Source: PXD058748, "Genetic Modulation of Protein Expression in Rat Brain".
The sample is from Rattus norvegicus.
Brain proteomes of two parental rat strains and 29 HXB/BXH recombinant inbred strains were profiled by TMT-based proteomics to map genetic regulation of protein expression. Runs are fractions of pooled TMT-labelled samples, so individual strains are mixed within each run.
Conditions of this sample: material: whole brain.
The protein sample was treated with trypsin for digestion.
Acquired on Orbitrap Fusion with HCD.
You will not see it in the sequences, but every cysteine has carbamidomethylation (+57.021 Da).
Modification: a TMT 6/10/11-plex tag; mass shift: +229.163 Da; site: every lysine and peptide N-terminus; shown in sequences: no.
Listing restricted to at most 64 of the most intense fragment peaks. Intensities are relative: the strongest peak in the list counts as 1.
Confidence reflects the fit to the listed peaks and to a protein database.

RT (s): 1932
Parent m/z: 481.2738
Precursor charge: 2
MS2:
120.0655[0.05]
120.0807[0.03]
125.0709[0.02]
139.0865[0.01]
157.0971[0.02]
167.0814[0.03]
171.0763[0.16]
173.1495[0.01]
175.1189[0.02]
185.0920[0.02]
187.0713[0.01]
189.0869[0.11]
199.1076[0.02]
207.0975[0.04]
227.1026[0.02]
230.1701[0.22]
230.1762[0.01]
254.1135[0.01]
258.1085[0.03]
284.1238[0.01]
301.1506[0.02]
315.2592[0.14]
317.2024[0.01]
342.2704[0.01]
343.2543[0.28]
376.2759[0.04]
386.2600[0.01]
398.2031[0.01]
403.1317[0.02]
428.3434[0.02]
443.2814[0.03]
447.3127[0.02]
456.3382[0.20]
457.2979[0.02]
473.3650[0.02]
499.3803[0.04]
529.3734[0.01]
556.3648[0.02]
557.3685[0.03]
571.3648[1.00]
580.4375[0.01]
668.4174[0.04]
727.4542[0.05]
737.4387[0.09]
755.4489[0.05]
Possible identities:
- ILDPSST | 0.98
Modified residues: only the fixed ones
Formula: C39[13C]4H73N8[15N]O15
Cleavages seen: 6 of 6
Source protein: Alpha-2 antiplasmin (Serpinf1, Q68G45)
Order taken from the database: none
Identified fragments:
120.0655 → y1
207.0975 → y2
343.2543 → b1
456.3382 → b2
571.3648 → b3
668.4174 → b4
755.4489 → b5
189.0869 → y2-H2O
737.4387 → b5-H2O
315.2592 → a1
428.3434 → a2
727.4542 → a5
157.0971 → internal PS-CO
167.0814 → internal PS-H2O
185.0920 → internal PS
230.1701 → tag ion